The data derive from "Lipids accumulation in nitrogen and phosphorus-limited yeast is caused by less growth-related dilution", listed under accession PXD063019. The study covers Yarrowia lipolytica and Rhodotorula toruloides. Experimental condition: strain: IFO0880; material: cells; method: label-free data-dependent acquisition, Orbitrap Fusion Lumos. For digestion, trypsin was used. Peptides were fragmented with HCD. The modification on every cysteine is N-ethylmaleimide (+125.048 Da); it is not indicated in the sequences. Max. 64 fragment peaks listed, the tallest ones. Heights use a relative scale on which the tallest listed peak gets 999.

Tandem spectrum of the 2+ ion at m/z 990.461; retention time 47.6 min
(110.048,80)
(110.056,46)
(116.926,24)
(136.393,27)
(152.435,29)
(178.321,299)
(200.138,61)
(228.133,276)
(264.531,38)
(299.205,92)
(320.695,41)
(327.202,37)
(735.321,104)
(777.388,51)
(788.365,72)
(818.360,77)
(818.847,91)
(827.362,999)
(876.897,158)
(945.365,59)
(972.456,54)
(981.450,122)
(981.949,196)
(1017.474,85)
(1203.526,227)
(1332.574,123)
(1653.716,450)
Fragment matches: a_3 200.138; b_3 228.133; a_4 299.205; b_4 327.202; y_13^2+ 735.321; b_8 777.388; y_7 788.365; y_15-18^2+ 818.360; y_15-17^2+ 818.847; y_15^2+ 827.362; y_16^2+ 876.897; p-18^2+ 981.450; p-17^2+ 981.949; y_9 1017.474; y_11 1203.526; y_12 1332.574; y_15 1653.716
Sequence: AGVVPSHEGETQQGNANER
How sure: high, 90%
Mods: none
Calculated mass: 1978.9093 Da
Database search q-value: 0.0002
From protein: Uncharacterized protein (FGENESH: predicted gene_5.562, A0A0K3CIV0)
Location: 83-101
Neutral mass: 1978.907 Da